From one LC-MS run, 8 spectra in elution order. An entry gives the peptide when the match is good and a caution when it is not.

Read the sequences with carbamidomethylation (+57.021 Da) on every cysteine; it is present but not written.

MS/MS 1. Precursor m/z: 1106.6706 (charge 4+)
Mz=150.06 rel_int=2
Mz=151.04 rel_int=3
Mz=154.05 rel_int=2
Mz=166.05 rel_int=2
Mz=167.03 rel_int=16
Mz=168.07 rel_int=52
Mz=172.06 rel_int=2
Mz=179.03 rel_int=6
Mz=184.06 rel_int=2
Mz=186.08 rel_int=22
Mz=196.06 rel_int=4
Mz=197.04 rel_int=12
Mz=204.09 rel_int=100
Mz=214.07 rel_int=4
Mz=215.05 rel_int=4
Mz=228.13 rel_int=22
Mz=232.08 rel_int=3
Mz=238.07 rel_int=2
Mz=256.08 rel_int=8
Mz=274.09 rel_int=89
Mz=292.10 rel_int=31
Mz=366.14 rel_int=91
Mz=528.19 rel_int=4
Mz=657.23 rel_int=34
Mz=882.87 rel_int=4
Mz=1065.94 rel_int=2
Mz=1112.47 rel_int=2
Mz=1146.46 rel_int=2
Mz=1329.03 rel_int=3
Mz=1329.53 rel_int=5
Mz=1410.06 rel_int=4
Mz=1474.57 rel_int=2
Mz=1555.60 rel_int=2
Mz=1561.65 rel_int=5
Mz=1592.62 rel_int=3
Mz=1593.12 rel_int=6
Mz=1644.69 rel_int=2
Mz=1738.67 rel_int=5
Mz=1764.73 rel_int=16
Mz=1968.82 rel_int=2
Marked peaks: none
Putative peptide: not identified

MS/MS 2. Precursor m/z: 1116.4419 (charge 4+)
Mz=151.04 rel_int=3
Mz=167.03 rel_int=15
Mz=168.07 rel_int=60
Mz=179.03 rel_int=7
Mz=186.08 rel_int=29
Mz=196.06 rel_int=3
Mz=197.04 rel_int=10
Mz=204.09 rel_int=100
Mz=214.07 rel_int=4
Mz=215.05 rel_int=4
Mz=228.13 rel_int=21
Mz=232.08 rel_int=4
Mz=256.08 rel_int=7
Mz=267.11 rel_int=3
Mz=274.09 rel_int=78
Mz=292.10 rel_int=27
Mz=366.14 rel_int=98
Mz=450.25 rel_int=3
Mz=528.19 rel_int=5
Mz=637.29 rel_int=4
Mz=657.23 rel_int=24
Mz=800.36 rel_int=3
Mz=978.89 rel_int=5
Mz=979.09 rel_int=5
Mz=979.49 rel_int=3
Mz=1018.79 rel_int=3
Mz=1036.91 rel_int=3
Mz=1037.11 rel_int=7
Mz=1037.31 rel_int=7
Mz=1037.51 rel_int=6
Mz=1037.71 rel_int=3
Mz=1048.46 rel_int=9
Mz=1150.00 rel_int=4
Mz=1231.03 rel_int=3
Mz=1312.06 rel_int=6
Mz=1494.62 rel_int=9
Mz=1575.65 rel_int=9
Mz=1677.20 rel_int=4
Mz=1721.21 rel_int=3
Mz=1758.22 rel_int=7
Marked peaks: 450.25 (y3 +FQR); 267.11 (b2 +EH); 637.29 (b6); 800.36 (b7 +Y); 168.07 (HexNAc-2H2O); 186.08 (HexNAc-H2O); 204.09 (HexNAc); 274.09 (NeuAc-H2O); 292.10 (NeuAc); 366.14 (HexHexNAc); 528.19 (Hex2HexNAc); 657.23 (HexHexNAcNeuAc); 1048.46 (Y1^2); 1150.00 (Y2^2); 1231.03 (Y3^2); 1312.06 (Y4^2)
Putative peptide: EHEGAIYPDN[+2569.9046]TTDFQR, probable, 90%

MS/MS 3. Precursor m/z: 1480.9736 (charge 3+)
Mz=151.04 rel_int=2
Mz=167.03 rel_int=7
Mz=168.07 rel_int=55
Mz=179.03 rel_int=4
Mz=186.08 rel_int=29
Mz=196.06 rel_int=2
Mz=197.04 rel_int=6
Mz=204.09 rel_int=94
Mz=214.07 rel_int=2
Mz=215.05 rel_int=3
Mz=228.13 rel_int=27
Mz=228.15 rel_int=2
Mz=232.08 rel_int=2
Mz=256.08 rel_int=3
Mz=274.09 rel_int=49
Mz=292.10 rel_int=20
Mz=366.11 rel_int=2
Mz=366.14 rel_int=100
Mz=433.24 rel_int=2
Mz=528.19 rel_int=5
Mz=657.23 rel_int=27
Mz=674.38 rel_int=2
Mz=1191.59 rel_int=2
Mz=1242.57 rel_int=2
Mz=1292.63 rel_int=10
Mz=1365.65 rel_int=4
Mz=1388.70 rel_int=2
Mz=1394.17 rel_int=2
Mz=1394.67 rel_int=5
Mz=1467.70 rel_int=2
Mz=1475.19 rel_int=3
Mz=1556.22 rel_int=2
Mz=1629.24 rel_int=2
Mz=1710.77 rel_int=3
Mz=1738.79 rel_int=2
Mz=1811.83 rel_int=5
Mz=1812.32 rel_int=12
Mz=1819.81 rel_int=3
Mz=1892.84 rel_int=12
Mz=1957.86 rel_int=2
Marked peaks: none
Putative peptide: unknown

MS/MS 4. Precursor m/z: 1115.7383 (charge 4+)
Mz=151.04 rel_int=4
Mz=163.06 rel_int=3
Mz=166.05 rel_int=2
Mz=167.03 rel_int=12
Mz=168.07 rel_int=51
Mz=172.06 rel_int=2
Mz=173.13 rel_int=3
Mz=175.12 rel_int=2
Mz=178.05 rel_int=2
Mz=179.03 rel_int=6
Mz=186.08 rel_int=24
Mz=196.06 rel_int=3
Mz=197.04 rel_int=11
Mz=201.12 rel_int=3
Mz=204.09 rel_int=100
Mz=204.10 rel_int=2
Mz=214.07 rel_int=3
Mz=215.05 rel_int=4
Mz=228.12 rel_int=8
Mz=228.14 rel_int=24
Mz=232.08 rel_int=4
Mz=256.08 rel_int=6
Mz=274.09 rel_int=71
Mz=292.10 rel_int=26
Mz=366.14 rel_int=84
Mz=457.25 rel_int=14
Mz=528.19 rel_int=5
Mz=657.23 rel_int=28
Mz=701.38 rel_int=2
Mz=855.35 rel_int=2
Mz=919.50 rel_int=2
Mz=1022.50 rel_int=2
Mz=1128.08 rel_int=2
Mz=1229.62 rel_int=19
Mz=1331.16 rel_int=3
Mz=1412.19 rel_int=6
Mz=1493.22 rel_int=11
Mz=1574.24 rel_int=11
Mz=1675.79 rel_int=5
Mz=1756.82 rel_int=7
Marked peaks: 175.12 (y1 +R); 457.25 (y4 +PAN); 919.50 (y8); 201.12 (b2 +TV); 173.13 (a2); 168.07 (HexNAc-2H2O); 186.08 (HexNAc-H2O); 204.09 (HexNAc); 274.09 (NeuAc-H2O); 292.10 (NeuAc); 366.14 (HexHexNAc); 528.19 (Hex2HexNAc); 657.23 (HexHexNAcNeuAc); 1128.08 (Y0^2); 1229.62 (Y1^2); 1331.16 (Y2^2); 1412.19 (Y3^2); 1493.22 (Y4^2); 1574.24 (Y5^2)
Putative peptide: TVLTPATNHMGN[+2204.7724]VTFTIPANR, probable, 90%

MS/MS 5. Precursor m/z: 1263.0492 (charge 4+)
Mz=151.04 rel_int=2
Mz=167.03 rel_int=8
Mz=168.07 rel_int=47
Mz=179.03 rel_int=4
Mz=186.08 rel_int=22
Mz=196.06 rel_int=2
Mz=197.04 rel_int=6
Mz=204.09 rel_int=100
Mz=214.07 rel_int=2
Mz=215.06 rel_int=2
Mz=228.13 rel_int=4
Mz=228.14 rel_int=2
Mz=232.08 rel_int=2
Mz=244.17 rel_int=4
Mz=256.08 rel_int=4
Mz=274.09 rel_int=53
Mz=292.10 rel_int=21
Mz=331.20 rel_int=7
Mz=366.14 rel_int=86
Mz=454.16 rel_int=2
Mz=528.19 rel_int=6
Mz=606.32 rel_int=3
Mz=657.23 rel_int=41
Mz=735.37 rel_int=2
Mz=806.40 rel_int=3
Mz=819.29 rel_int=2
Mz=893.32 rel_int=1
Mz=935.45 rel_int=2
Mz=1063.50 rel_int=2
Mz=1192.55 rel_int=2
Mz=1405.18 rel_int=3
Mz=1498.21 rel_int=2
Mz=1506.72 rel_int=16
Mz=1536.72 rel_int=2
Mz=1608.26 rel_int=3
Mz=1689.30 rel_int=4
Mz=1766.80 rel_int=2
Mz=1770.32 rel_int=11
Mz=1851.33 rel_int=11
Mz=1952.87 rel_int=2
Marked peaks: 244.17 (y2 +PK); 331.20 (y3 +S); 606.32 (y5 +FQ); 735.37 (y6 +E); 806.40 (y7 +A); 935.45 (y8 +E); 1063.50 (y9 +Q); 1192.55 (y10 +E); 1536.72 (y14); 1766.80 (y16 +TE); 168.07 (HexNAc-2H2O); 186.08 (HexNAc-H2O); 204.09 (HexNAc); 274.09 (NeuAc-H2O); 292.10 (NeuAc); 366.14 (HexHexNAc); 528.19 (Hex2HexNAc); 657.23 (HexHexNAcNeuAc); 1405.18 (Y0^2); 1506.72 (Y1^2); 1608.26 (Y2^2); 1689.30 (Y3^2); 1770.32 (Y4^2); 1851.33 (Y5^2)
Putative peptide: LPTQN[+2237.7827]ITFQTESSVAEQEAEFQSPK selected as M+2, probable, 90%

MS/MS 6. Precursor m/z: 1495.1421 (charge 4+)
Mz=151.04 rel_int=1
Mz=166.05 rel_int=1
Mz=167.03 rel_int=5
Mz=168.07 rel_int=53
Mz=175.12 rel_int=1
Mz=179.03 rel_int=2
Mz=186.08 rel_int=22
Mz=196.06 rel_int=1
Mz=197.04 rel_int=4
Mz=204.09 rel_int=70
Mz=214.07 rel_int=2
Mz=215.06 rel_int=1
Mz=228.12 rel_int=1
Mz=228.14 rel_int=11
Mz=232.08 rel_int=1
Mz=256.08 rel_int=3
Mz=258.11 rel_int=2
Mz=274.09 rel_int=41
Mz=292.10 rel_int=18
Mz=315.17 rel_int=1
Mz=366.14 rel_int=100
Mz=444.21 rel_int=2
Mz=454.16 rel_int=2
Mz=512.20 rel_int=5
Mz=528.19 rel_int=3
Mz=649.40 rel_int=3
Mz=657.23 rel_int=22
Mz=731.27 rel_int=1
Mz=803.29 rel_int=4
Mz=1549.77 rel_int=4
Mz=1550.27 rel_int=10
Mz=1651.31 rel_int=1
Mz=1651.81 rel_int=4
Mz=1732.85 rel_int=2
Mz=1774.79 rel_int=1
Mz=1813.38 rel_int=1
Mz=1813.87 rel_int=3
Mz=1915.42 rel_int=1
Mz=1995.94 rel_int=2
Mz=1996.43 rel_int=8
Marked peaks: none
Putative peptide: none found

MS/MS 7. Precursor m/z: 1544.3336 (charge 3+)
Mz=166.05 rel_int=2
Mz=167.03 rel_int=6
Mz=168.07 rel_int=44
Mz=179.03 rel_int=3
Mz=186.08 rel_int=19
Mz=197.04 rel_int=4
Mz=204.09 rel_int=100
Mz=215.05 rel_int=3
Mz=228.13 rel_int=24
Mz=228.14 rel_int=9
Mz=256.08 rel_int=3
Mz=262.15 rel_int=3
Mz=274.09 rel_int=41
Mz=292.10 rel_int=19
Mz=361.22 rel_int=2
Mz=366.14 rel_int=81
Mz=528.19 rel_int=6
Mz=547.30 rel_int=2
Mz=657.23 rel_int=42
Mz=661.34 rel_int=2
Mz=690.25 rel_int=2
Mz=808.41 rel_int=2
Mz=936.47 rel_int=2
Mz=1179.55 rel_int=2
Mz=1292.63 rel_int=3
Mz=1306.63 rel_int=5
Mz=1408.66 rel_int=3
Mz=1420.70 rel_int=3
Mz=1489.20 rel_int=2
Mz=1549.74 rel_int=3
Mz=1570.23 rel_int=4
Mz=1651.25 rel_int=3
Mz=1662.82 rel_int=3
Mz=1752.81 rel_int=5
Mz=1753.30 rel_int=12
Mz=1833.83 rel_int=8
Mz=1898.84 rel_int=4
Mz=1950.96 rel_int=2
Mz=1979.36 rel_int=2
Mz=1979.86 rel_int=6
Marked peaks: 262.15 (y2 +SR); 361.22 (y3 +V); 547.30 (y4 +W); 661.34 (y5 +N); 808.41 (y6 +F); 936.47 (y7 +Q); 1179.55 (y9 +NE); 1292.63 (y10 +L); 1420.70 (y11 +Q); 1549.74 (y12 +E); 1662.82 (y13 +L); 168.07 (HexNAc-2H2O); 186.08 (HexNAc-H2O); 204.09 (HexNAc); 274.09 (NeuAc-H2O); 292.10 (NeuAc); 366.14 (HexHexNAc); 528.19 (Hex2HexNAc); 657.23 (HexHexNAcNeuAc); 1306.63 (Y1^2); 1489.20 (Y3^2); 1570.23 (Y4^2); 1651.25 (Y5^2)
Putative peptide: MLNTSSLLEQLNEQFNWVSR carrying about 2222 Da of N-glycan of unsettled composition, probable, 90%

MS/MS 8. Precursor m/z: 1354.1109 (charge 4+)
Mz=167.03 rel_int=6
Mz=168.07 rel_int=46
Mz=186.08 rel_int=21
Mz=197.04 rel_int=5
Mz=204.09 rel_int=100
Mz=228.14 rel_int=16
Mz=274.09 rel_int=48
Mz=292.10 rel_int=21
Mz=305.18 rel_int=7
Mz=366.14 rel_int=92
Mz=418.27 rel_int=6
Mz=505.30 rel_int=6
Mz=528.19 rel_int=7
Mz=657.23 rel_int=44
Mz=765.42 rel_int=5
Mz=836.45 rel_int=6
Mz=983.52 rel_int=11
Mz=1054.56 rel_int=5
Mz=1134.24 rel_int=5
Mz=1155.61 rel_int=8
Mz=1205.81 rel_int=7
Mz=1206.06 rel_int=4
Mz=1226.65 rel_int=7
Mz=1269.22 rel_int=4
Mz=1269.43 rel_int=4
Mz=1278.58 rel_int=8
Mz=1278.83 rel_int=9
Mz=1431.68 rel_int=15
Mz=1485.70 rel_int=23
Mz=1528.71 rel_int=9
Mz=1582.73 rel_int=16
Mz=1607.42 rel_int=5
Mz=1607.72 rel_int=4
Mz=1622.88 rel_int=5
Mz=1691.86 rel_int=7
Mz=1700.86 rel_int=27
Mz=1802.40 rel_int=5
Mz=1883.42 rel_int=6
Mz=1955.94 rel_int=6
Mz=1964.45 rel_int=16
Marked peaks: 305.18 (y3 +GTK); 418.27 (y4 +L); 505.30 (y5 +S); 765.42 (y7 +M[+15.9949]L); 836.45 (y8 +A); 983.52 (y9 +F); 1054.56 (y10 +A); 1155.61 (y11 +T); 1226.65 (y12 +A); 1622.88 (y16); 168.07 (HexNAc-2H2O); 186.08 (HexNAc-H2O); 204.09 (HexNAc); 366.14 (HexHexNAc); 528.19 (Hex2HexNAc); 1134.24 (Y1^3); 1700.86 (Y1^2); 1802.40 (Y2^2); 1883.42 (Y3^2); 1964.45 (Y4^2)
Putative peptide: QLAHQSNSTNIFFSPVSIATAFAM[+15.9949]LSLGTK with an N-glycan of about 2216 Da, composition not settled, probable, 90%

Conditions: Recorded for this sample: material: serum. For digestion, trypsin was used. Fragmentation was done with HCD.